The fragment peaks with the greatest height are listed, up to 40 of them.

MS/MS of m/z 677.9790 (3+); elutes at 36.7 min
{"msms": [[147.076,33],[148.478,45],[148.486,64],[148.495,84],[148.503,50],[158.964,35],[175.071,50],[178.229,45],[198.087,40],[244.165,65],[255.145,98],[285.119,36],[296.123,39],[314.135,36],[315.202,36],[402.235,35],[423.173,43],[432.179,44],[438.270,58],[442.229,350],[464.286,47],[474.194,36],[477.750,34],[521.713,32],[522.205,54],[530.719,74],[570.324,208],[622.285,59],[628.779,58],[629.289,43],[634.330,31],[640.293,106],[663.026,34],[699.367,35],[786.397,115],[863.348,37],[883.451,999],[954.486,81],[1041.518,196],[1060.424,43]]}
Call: SSQGNSSNTQSAPSEPASAPK
Probability: 0.99
Alternative assignments: n/a
Mods: none
Elemental formula: C80H130N26O36
Theoretical neutral mass: 2030.9141 Da
Explained intensity: 68%
Observed mass: 2030.915 Da
Order not shown by the fragments: Q3-N5, S6-T9, P16-A17, P20-K21
Marked peaks: {"a2": 147.076, "b2": 175.071, "y2": 244.165, "b3-H2O": 285.119, "internal PSE-H2O": 296.123, "internal PSE": 314.135, "y3": 315.202, "y4": 402.235, "y9++": 442.229, "b5": 474.194, "y10++": 477.750, "y6": 570.324, "y7": 699.367, "y8": 786.397, "b9": 863.348, "y9": 883.451, "y10": 954.486, "y11": 1041.518, "b11-H2O": 1060.424}

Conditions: The analysed material came from Mus musculus. Experimental condition: strain: TSGFP trophoblast stem cell line; material: trophoblast stem cells; genotype: Tbl1x-3xFlag overexpression; treatment: PD0325901; dose: 3 µM; extract: anti-FLAG co-immunoprecipitation of nuclear extract, on-bead digest; method: Orbitrap Fusion Lumos. Protein digestion was performed with trypsin. Fragmentation was carried out by HCD.